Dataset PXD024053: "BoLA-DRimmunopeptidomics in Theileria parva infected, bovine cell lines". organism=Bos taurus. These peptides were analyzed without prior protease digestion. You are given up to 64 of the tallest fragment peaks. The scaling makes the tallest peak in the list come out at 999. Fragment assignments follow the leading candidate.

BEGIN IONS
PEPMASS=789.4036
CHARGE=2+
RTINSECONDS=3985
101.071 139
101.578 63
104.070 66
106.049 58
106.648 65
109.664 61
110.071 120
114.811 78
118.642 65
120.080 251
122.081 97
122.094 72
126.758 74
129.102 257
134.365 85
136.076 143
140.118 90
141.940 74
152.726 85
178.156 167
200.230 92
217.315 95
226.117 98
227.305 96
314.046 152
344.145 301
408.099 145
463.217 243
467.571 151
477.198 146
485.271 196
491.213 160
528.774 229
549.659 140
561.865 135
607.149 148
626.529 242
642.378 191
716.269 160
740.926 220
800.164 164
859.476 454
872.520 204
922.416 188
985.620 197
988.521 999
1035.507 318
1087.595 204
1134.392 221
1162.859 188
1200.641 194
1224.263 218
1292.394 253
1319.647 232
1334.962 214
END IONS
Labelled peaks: 101.071: immonium Q; 120.080: immonium F; 344.145: b3; 463.217: a4; 477.198: int DDFV; 485.271: y5; 491.213: b4; 859.476: y8; 988.521: y9; 1087.595: y10
Candidates, best first:
1) IDDFVEFARPQIAG - 0.90
Matched intensity: 32%
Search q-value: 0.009
Source protein: DCN1-like protein (DCUN1D1, A0A3Q1MAB7)
Location: 255-268
Species: Bos taurus
Residues whose order the peaks leave open: I1-D3, F7-R9, P10-G14